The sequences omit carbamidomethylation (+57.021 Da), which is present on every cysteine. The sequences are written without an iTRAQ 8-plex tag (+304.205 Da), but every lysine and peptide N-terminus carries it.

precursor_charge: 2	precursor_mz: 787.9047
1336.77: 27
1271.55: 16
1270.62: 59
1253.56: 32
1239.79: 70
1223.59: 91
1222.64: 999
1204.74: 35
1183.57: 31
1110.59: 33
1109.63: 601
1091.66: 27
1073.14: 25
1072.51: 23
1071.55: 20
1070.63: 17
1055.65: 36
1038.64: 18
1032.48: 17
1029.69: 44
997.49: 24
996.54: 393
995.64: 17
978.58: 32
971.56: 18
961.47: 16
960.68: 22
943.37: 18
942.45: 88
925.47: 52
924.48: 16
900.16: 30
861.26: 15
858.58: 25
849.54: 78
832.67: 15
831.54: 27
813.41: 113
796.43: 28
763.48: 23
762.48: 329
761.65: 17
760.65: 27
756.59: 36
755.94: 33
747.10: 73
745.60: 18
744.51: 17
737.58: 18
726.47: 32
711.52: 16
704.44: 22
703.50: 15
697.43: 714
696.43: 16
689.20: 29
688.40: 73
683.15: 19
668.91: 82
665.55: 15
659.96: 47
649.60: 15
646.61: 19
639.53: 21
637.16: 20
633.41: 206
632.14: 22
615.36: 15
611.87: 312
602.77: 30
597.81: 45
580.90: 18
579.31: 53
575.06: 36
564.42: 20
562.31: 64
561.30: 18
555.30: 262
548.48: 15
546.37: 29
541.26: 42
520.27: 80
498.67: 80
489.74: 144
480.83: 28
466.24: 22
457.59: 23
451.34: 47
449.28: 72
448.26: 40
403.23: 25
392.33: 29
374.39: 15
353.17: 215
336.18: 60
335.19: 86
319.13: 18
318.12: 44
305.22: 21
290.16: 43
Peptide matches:
  SQIESM(ox)LINGY (confidence 99%)
Mods: oxidation on M6 | Chemical formula: C61[13C]7H111N16[15N]O23S | Share of listed intensity explained: 55% | Cleavages seen: 9 of 10 | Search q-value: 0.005 | Protein: T-complex protein 1 subunit alpha (Tcp1, P28480) | Residues: 204-214 | Observed mass: 1573.795 Da | Residues whose order the peaks leave open: G10-Y11
Fragment matches:
- 335.19: y3-H2O
- 353.17: y3
- 392.33: b1
- 448.26: y4-H2O
- 449.28: y4-NH3
- 466.24: y4
- 520.27: b2
- 562.31: y5-NH3
- 579.31: y5
- 633.41: b3
- 726.47: y6
- 762.48: b4
- 763.48: b4 isotope
- 796.43: y7-NH3
- 813.41: y7
- 831.54: b5-H2O
- 832.67: b5-H2O isotope
- 849.54: b5
- 925.47: y8-NH3
- 942.45: y8
- 943.37: y8 isotope
- 978.58: b6-H2O
- 996.54: b6
- 997.49: b6 isotope
- 1055.65: y9
- 1091.66: b7-H2O
- 1109.63: b7
- 1110.59: b7 isotope
- 1183.57: y10
- 1204.74: b8-H2O
- 1222.64: b8
- 1223.59: b8 isotope
- 1336.77: b9

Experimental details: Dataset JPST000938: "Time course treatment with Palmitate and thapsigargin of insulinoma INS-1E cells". Sample species: Rattus rattus. Recorded for this sample: material: INS-1E insulinoma cells; strain: INS-1E. For digestion, trypsin was used. MS instrument: LTQ Orbitrap Velos | fragmentation: CID. Fragment tolerance: 0.5 m/z.